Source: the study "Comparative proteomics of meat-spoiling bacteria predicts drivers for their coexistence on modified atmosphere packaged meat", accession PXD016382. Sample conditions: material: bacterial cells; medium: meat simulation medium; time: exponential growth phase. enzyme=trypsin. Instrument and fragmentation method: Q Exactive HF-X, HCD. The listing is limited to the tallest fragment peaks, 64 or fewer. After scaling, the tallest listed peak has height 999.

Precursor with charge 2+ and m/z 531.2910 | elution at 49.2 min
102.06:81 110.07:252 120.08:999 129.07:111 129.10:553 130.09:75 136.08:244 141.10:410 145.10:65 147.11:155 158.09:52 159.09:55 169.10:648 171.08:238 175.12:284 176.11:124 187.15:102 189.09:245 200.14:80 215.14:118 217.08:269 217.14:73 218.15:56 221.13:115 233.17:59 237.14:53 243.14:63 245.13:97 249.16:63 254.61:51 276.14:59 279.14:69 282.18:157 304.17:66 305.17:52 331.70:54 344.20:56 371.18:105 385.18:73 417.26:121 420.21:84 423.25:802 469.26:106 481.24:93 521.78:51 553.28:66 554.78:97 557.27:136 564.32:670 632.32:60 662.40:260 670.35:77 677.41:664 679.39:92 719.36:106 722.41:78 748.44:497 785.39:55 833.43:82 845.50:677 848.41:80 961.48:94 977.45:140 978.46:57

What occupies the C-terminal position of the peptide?
It is arginine (R).

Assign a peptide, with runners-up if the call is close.
TDPAIFLER
Chance of being right: 99%

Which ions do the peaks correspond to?
102.06  immonium E
120.08  immonium F
141.10  internal PA-CO
158.09  y1-NH3
169.10  internal PA
175.12  y1
189.09  a2
215.14  internal LE-CO
217.08  b2
243.14  internal LE
282.18  internal PAI
304.17  y2
385.18  b4
423.25  y7(2+)
564.32  y4
677.41  y5
748.44  y6
845.50  y7

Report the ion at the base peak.
For m/z 120.08, the assignment is immonium F: the immonium ion of phenylalanine.

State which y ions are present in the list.
y1, y2, y4, y5, y6 and y7.